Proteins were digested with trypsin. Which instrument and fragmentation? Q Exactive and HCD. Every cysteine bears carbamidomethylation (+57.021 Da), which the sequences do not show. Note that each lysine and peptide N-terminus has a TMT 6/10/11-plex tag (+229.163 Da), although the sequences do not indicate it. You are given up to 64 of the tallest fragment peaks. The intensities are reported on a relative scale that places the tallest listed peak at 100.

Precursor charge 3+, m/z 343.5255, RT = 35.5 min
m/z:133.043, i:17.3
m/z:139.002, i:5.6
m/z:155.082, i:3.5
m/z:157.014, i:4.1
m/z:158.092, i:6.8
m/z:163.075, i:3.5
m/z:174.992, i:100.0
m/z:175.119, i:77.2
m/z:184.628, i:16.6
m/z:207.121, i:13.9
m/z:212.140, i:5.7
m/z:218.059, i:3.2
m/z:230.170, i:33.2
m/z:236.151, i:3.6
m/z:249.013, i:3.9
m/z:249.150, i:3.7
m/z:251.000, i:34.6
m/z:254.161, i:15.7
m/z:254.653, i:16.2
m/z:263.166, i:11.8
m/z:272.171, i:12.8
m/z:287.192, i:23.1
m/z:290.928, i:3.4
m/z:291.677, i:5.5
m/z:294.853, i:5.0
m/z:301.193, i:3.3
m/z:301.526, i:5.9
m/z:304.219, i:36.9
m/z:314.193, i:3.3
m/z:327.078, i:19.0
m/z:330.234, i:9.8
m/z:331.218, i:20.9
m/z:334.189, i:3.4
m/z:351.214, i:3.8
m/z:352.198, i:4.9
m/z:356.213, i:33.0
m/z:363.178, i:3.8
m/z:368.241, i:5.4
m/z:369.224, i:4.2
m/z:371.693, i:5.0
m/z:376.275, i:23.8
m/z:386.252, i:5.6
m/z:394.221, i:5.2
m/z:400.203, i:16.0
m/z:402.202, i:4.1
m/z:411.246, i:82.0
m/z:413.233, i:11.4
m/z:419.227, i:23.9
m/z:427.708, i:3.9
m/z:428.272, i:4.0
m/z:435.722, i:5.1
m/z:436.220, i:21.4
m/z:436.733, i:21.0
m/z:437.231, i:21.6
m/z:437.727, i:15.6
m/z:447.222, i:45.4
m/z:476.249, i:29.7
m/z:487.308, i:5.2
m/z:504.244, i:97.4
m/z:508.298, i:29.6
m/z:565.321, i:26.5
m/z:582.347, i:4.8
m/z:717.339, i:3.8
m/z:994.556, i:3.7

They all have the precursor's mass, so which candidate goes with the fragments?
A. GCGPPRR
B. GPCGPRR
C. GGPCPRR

A; GCGPPRR. Compare the matched b and y ions: 10 for A, 5 for B and 5 for C.

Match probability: 99%
Fragment ions:
133.043 → imm C(cam)
155.082 → internal GP
158.092 → y1-NH3
175.119 → y1
218.059 → internal CG
230.170 → intact tag
254.161 → internal PR
254.653 → y4-NH3++
263.166 → y4++
287.192 → b1
291.677 → y5++
314.193 → y2-NH3
331.218 → y2
351.214 → internal PPR
363.178 → y6-NH3++
371.693 → y6++
411.246 → y3-NH3
419.227 → a2
428.272 → y3
447.222 → b2
476.249 → a3
504.244 → b3
508.298 → y4-NH3
565.321 → y5-NH3
582.347 → y5